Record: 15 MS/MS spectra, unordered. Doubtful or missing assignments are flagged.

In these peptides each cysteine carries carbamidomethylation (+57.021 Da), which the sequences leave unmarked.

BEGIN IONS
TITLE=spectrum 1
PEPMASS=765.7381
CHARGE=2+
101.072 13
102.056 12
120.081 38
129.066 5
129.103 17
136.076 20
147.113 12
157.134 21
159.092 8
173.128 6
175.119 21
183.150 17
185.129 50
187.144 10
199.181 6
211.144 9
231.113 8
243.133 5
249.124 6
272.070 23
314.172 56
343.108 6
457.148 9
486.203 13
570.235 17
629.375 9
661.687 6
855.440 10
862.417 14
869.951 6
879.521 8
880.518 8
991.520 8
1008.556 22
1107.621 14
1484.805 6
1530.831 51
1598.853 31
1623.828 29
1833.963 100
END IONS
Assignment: unidentified

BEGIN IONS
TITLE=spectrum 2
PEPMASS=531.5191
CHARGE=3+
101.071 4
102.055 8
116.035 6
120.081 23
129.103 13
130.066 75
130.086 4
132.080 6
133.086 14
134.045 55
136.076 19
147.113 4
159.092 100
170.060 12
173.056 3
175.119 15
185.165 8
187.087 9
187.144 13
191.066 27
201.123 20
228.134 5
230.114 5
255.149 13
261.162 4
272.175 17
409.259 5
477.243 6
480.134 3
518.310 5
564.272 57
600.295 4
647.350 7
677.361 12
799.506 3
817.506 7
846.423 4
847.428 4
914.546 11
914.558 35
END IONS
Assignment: unassigned

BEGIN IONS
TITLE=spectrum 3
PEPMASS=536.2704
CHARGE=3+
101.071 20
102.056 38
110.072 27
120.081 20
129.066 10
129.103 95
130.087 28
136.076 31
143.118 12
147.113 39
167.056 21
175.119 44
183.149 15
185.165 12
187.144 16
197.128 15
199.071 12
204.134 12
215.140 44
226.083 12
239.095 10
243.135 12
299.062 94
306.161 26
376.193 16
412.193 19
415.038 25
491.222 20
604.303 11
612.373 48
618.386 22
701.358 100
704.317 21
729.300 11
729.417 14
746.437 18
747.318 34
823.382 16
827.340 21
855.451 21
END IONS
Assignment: EANVHGNLAPIDSNR
Conf.: 90%
Chemical formula: C66H107N23O24
Precursor mass error: +2.1 ppm
Order taken from the database: E1-A9, S13-N14
What each peak is: 701.36 (y6), 175.12 (y1), 102.06 (a1), 110.07 (H immonium), 704.32 (b7-18), 491.22 (y4), 376.19 (y3), 604.30 (y5)

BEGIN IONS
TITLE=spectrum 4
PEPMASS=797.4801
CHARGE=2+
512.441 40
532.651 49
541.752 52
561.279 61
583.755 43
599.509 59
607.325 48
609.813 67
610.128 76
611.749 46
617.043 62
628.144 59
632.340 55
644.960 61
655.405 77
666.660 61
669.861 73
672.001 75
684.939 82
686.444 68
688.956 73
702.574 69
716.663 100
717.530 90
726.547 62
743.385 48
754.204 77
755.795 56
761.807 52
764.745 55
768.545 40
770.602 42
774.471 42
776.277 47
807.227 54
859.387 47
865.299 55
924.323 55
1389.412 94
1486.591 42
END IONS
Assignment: unassigned

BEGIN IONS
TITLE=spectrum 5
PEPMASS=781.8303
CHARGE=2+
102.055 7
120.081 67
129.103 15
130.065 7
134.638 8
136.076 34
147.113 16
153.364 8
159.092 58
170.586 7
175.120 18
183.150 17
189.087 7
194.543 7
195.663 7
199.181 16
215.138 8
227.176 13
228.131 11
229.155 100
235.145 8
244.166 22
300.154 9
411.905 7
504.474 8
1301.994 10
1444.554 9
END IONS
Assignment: not identified

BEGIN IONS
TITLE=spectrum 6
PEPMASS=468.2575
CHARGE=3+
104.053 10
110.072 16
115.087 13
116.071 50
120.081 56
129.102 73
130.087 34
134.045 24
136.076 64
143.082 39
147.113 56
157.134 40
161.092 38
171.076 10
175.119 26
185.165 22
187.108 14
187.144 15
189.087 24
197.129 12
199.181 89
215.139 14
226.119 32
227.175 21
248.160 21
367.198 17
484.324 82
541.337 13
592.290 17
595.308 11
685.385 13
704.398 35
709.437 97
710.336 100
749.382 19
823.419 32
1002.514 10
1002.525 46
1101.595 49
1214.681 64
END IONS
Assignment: unknown

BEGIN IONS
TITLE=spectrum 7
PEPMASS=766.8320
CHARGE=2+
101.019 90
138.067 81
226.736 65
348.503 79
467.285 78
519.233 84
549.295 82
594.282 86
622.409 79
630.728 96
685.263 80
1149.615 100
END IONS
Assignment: HTGTAEDEGWSGSAK
Conf.: 40%
What each peak is: no assignments

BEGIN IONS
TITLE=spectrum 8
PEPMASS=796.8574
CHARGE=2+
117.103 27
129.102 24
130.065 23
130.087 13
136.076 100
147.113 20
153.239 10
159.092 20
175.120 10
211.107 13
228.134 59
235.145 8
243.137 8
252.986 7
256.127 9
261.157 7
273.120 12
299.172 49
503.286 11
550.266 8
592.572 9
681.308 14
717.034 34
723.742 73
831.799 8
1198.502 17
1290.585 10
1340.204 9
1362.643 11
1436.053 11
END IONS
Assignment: not identified

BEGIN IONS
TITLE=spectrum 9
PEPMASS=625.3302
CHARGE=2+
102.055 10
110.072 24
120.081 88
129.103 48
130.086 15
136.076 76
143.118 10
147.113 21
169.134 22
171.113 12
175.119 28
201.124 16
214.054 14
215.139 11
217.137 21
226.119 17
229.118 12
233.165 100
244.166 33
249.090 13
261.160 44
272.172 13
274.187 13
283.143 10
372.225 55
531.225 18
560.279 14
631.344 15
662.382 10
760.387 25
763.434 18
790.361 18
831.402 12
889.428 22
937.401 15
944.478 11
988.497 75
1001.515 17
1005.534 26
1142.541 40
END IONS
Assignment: FIVEEGTTPQK selected as M+1
Conf.: 90%
Chemical formula: C56H89N13O19
Order taken from the database: F1-I2, G6-T8, P9-Q10
What each peak is: 233.17 (a2), 120.08 (F immonium), 988.50 (y9), 372.23 (y3), 129.10 (y1-18), 261.16 (b2), 760.39 (y7), 889.43 (y8), 147.11 (y1), 226.12 (internal PQ), 201.12 (internal VE-28), 130.09 (y1-17), 631.34 (y6), 229.12 (internal VE), 102.06 (E immonium)

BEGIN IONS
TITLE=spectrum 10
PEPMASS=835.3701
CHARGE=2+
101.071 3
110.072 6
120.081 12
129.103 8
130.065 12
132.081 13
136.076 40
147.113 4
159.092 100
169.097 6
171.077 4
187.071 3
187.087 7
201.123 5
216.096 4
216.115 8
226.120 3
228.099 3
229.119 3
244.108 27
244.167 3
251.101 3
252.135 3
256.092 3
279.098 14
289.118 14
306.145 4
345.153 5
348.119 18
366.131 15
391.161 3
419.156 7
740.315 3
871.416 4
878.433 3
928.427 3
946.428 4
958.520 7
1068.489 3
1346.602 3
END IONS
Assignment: none found

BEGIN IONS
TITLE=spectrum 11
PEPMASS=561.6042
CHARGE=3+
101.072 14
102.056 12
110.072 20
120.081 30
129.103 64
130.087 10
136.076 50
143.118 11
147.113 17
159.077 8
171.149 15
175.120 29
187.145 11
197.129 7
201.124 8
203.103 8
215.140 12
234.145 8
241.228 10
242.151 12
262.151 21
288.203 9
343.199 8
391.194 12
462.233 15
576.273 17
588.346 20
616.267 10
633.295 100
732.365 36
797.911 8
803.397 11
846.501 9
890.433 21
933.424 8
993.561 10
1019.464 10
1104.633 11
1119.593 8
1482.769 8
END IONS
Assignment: unassigned

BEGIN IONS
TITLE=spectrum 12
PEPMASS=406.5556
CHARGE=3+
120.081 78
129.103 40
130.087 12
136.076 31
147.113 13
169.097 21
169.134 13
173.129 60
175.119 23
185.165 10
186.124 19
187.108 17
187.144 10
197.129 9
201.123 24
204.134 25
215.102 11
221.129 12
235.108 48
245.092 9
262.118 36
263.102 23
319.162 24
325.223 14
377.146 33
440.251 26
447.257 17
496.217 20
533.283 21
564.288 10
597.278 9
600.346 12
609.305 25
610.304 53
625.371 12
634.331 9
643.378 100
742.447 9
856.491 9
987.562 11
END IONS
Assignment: no peptide assigned

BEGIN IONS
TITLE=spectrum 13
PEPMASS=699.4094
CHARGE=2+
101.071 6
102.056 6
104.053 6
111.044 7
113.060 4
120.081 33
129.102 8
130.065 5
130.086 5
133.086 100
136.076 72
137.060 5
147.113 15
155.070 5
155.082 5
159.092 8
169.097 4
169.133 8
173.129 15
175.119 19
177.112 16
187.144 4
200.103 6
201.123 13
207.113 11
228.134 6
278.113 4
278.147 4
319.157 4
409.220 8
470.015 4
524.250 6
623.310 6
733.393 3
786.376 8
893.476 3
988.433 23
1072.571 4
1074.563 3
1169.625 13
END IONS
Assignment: unidentified

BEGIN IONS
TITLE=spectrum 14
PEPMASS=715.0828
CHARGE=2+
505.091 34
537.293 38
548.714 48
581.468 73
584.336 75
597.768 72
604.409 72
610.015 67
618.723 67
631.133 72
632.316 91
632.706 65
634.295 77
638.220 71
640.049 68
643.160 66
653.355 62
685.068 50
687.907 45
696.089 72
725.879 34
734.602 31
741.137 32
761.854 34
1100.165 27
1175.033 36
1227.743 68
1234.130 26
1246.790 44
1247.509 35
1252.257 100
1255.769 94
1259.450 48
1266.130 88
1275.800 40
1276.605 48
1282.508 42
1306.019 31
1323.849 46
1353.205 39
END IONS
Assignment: unidentified

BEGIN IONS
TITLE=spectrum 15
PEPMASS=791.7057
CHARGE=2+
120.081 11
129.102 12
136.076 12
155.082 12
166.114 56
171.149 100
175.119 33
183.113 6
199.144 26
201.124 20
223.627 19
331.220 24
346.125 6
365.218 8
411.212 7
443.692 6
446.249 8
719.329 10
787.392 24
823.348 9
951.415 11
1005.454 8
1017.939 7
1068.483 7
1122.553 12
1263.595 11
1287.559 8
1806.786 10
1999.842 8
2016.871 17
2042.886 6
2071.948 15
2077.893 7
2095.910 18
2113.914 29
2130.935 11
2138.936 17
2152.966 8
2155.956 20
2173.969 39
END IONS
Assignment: unassigned

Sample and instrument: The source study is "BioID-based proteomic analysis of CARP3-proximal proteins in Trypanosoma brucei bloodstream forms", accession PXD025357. This one is from Trypanosoma brucei. The study asks which proteins lie close to the flagellar tip protein CARP3, which is needed for social motility and tsetse fly salivary gland colonization in Trypanosoma brucei. The protein sample was treated with trypsin for digestion. MS used: Q Exactive. These are deconvoluted peaks, so an ion of higher charge, the precursor included, can appear at its 1+ m/z.